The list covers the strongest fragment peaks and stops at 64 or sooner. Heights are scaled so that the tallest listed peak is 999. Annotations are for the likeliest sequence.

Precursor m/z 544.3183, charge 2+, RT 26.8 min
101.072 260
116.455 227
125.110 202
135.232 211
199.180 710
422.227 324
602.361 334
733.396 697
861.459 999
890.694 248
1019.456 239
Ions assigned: 101.072: immonium Q, 199.180: a2, 422.227: y7-H2O(2+), 602.361: y5, 733.396: y6, 861.459: y7
Candidate peptides:
  LIQMINSLR (confidence 90%)
PTMs: none; Molecular formula: C47H86N14O13S; Calculated mass: 1086.6219 Da; Share of listed intensity explained: 75%; Protein match: GntR family transcriptional regulator (CPZ25_010585, A0A4P9C8E7); Protein positions: 159-167; Neutral mass: 1086.622 Da; Order not shown by the fragments: I5-R9

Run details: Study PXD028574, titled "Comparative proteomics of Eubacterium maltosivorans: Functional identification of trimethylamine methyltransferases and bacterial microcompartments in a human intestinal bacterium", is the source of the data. Source organism: Eubacterium maltosivorans. Recorded for this sample: material: cells; medium: basal medium with 2.5 g/L peptone and 2.5 g/L yeast extract; time: late exponential phase. Digestion: trypsin. Fragmentation by HCD; spectra measured on Orbitrap Exploris 480.